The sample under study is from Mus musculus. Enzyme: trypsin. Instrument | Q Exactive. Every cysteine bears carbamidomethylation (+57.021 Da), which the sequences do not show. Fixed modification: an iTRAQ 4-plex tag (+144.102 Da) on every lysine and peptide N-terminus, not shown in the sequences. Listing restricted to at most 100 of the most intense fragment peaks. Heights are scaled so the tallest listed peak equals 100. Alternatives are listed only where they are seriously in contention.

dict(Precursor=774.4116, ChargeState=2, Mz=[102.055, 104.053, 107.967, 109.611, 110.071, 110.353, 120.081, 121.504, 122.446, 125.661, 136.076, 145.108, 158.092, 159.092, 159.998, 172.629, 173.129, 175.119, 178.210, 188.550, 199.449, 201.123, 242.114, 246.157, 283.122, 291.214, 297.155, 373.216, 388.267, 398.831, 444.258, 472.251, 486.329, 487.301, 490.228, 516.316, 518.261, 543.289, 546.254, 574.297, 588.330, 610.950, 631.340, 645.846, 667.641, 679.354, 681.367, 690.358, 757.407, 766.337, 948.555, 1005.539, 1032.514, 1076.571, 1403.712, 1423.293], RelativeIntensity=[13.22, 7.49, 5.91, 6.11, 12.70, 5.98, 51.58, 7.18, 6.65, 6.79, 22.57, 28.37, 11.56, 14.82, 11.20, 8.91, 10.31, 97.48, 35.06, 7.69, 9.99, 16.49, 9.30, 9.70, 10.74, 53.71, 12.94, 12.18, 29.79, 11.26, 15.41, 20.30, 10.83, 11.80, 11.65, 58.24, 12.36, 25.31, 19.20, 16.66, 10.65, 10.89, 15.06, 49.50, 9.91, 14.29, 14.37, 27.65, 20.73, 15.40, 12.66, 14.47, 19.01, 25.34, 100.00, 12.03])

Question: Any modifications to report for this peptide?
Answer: Modifications to report: none.

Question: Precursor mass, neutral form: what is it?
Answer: Mass (neutral) 1546.809 Da, computed as (m/z − 1.00728) × 2.

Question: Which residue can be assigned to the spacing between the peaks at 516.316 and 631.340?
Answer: The gap amounts to 115.024; the matching residue is aspartate (D) at residue mass 115.027.

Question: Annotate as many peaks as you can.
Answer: y1 = 175.119, y4 = 516.316, immonium F = 120.081, whole tag = 145.108, b5 = 690.358, y9 = 1076.571, b4 = 543.289, b3 = 472.251, b8 = 1032.514, a3 = 444.258, y5 = 631.340, y8 = 1005.539, immonium E = 102.055, FIND internal = 490.228, y1-NH3 = 158.092

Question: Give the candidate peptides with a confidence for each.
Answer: PTEAFINDLLDR
Est. probability: 99%
Also possible: none

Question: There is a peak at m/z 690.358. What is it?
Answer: Ion: b5. m/z: 690.358. Corresponds to the first 5 residues (PTEAF), charge 1+.

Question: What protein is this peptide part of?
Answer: Protein phosphatase 1 regulatory subunit 14 (Ppp1r14bl, Q14BX6), residues 129 to 140.

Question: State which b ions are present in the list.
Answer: b3, b4, b5 and b8.

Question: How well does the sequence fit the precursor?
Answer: Calculation gives m/z 774.4129, hence an error of -1.7 ppm.